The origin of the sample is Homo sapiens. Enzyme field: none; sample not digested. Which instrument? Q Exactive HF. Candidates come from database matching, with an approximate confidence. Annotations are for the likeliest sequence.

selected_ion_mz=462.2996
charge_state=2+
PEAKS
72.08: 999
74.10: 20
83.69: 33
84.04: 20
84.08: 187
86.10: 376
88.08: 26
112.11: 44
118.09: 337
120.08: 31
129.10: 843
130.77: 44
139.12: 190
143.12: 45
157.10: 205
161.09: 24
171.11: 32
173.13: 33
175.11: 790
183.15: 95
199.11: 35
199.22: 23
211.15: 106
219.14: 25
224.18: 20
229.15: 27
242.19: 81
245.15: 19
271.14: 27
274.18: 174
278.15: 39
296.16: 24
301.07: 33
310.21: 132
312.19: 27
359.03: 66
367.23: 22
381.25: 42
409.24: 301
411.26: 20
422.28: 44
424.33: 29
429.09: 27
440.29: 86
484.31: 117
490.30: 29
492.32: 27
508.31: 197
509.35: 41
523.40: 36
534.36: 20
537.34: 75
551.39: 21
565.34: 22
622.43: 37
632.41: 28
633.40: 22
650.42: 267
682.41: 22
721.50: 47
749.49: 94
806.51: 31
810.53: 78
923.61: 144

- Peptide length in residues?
  9 residues.

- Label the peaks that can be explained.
  immonium V = 72.08, immonium K-NH3 = 84.08, immonium L/I = 86.10, y1+ = 118.09, y2-H2O+ = 157.10, int. PT-CO = 171.11, y2+ = 175.11, int. IP-CO = 183.15, int. PT = 199.11, int. IP = 211.15, b2-H2O+ = 224.18, b2+ = 242.19, y3+ = 274.18, int. PTP-H2O = 278.15, int. PTP = 296.16, int. PIV = 310.21, int. IPT = 312.19, int. PIVG = 367.23, int. IPTP = 409.24, int. TPIV = 411.26, b4-H2O+ = 422.28, b4+ = 440.29, y5+ = 484.31, int. PTPIV = 508.31, a5+ = 509.35, b5+ = 537.34, int. PTPIVG = 565.34, a6+ = 622.43, b6-H2O+ = 632.41, b6-NH3+ = 633.40, b6+ = 650.42, y7+ = 682.41, a7+ = 721.50, b7+ = 749.49, b8+ = 806.51

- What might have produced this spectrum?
  KIPTPIVGV [99%]

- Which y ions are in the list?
  y1, y2, y3, y5 and y7.

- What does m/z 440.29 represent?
  Assignment for m/z 440.29: b4+, i.e. the first 4 residues (KIPT), charge 1+.

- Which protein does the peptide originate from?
  Poly(A) polymerase alpha (PAPOLA, P51003), residues 641 to 649.

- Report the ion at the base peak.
  For m/z 72.08, the assignment is immonium V: the immonium ion of valine.